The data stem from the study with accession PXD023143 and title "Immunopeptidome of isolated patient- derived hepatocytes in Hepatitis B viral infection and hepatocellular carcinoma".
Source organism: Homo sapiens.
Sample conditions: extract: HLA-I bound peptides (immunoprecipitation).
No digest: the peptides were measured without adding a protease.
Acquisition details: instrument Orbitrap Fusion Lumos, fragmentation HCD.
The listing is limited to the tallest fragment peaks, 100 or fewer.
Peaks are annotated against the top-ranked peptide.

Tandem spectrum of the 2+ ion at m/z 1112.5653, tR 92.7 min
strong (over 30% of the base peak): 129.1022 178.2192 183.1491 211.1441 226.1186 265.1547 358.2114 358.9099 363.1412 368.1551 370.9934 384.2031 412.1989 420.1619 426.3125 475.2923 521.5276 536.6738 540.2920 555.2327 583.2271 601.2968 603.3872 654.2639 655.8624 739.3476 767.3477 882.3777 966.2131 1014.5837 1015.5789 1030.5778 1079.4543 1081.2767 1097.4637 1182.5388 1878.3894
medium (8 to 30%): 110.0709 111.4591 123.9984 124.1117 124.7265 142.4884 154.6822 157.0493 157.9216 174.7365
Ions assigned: {"imm H": 110.07, "int. PAG": 226.12, "y2": 265.15, "int. PLF": 358.21, "b3": 363.14, "int. PAGW": 412.20, "b4": 420.16, "y4": 475.29, "int. PAGWK": 540.29, "a5": 555.23, "b5": 583.23, "y5": 603.39, "b6": 654.26, "b7": 767.35, "b8": 882.38, "y9": 1014.58, "y9 13C": 1015.58, "b10-H2O": 1079.45, "b10": 1097.46}
Putative IDs:
#1 (pyro)-QNHGYALDNTLPAGWKPLFV - 99%
PTMs: cyclisation to pyroglutamate on the N-terminus; Theoretical neutral mass: 2223.1113 Da; Precursor error: +2.1 ppm; Bonds covered: 11 of 19; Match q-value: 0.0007; Protein match: Carbamoyl-phosphate synthase [ammonia], mitochondrial (CPS1, P31327); Residues whose order the peaks leave open: Q1-H3, N9-T10, P12-W15, P17-L18, F19-V20